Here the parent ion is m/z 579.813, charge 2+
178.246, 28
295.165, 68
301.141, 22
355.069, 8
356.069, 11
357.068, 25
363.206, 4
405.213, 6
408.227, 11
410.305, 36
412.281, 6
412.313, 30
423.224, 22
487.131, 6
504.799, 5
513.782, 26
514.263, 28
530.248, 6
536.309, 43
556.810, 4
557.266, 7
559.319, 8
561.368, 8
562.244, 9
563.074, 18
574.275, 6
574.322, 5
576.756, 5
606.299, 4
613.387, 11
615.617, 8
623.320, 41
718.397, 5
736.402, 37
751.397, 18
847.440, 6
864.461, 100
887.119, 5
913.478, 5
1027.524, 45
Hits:
* FLFSQLQYL, confident
Calculated monoisotopic mass: 1157.6121 Da
Protein: Nuclear pore complex protein Nup205 (NUP205, Q92621)
Taxon: Homo sapiens
Residues whose order the peaks leave open: F1-F3, S4-Q5
Marked peaks:
y2 295.165
y3-H2O 405.213
b3 408.227
y3 423.224
y4 536.309
b5 623.320
b6-H2O 718.397
b6 736.402
y6 751.397
b7-NH3 847.440
b7 864.461
b8 1027.524

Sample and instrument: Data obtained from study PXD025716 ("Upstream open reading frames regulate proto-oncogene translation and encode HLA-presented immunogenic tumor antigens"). The sample analysed here came from Homo sapiens. Sample conditions: material: CD34-enriched hematopoietic progenitor cells from mobilized blood; clinical group: benign (no hematological malignancy); extract: HLA class I peptides (W6/32 immunoaffinity); method: nano-LC-MS/MS, Orbitrap Fusion Lumos, CID, positive. Protease treatment was omitted before the peptides were measured. Note that fragmentation was by CID.